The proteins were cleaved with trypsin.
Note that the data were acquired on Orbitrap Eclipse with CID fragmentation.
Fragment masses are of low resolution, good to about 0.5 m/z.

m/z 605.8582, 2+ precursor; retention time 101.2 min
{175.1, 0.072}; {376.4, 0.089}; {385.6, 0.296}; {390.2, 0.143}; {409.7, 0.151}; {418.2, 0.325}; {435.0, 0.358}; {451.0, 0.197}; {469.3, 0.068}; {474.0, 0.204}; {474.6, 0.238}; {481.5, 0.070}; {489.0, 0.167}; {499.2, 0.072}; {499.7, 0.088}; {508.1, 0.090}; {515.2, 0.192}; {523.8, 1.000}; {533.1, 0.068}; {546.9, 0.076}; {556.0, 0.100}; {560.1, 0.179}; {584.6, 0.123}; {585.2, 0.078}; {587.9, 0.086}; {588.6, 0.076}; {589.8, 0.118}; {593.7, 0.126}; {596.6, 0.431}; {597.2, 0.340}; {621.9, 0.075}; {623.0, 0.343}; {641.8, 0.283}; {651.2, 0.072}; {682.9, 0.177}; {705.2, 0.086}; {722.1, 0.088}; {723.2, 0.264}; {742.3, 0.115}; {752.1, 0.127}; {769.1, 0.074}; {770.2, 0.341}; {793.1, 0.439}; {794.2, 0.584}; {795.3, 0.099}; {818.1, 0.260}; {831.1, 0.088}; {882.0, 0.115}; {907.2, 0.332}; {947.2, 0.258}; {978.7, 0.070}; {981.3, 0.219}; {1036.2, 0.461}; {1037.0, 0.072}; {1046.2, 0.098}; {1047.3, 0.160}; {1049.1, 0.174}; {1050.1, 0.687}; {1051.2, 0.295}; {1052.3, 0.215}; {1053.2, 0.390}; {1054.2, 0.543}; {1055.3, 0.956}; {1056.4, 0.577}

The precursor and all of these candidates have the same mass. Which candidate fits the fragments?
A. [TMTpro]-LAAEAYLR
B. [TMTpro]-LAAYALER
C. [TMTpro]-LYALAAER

The peptide is [TMTpro]-LAAYALER (B). Match counts for b and y ions: 9 for A, 11 for B and 5 for C.

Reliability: 0.99
Assigned peaks: 175.1 y1, 390.2 a1, 418.2 b1, 489.0 b2, 560.1 b3, 596.6 parent-H2O²⁺, 651.2 y5, 705.2 b4-H2O or y6-NH3, 722.1 y6, 723.2 b4, 793.1 y7, 794.2 b5, 795.3 b5+i, 907.2 b6, 1036.2 b7, 1037.0 b7+i